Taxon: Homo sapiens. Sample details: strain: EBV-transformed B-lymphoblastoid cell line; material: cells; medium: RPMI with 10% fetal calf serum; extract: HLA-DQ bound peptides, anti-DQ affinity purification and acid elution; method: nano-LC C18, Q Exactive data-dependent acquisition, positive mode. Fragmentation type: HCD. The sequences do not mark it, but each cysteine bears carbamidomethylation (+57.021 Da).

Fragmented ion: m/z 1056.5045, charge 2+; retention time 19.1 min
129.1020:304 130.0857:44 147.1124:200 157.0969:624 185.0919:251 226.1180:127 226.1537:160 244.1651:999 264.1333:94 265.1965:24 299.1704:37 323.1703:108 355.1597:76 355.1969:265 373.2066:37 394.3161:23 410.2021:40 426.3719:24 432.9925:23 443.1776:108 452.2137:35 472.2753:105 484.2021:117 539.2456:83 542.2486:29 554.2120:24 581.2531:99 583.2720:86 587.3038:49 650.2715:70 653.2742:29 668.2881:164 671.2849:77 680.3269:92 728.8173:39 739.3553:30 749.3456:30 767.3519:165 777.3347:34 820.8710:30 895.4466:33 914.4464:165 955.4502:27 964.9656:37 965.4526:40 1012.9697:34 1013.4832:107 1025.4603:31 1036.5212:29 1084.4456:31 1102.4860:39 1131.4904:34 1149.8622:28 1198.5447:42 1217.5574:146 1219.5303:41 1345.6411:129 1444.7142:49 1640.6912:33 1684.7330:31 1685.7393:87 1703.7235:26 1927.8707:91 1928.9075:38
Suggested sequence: SPPQEEVKSSEPTEDVEPK
Confidence in the match: 0.99
Modifications: none | Molecular formula: C89H142N22O37 | Error: +1.8 ppm | Explained intensity: 85% | From protein: Trans-Golgi network integral membrane protein 2 (TGOLN2, O43493) | Residues: 306-324 | Protein's organism: Homo sapiens | Order taken from the database: S1-P2, P3-Q4, S9-E11, P12-E14
Marked peaks: 129.1020 is y_1-H2O, 130.0857 is y_1-NH3, 147.1124 is y_1, 157.0969 is a_2, 185.0919 is b_2, 226.1180 is PQ internal, 226.1537 is y_2-H2O, 244.1651 is y_2, 264.1333 is b_3-H2O, 323.1703 is PPQ internal, 355.1597 is PQE internal, 355.1969 is y_3-H2O, 373.2066 is y_3, 410.2021 is b_4, 443.1776 is PTED internal, 452.2137 is PPQE internal, 472.2753 is y_4, 484.2021 is PQEE internal, 539.2456 is b_5, 542.2486 is PTEDV internal, 581.2531 is PPQEE internal, 583.2720 is PQEEV internal, 587.3038 is y_5, 650.2715 is b_6-H2O, 668.2881 is b_6, 671.2849 is PTEDVE internal, 680.3269 is PPQEEV internal, 739.3553 is a_7, 749.3456 is b_7-H2O, 767.3519 is b_7, 820.8710 is b_15 2+, 895.4466 is b_8, 914.4464 is y_8, 955.4502 is y_17-H2O 2+, 965.4526 is b_9-NH3, 1198.5447 is b_11, 1217.5574 is y_11, 1345.6411 is y_12, 1444.7142 is y_13